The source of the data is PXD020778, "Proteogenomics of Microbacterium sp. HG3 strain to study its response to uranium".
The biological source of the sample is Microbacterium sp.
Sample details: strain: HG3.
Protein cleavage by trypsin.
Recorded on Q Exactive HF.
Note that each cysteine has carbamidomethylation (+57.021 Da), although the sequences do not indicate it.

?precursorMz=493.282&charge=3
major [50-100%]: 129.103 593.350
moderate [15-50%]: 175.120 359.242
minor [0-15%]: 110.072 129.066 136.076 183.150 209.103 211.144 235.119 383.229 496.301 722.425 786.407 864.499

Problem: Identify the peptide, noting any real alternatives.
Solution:
#1 AGM(ox)KPIATVPHALR: 0.99

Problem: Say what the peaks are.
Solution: 175.120 [y(1)] | 359.242 [y(3)] | 496.301 [y(4)] | 593.350 [y(5)] | 864.499 [y(8)] | 129.066 [b(2)] | 722.425 [b(8)-CH4SO] | 183.150 [int. PI-CO] | 209.103 [int. HA] | 211.144 [int. PI] | 235.119 [int. PH] | 383.229 [int. PIAT] | 110.072 [immonium H]

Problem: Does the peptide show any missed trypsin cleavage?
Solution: There are none.

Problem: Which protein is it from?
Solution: Chorismate synthase (aroC, A0ACD4BB37, Microbacterium maritypicum), residues 311 to 324.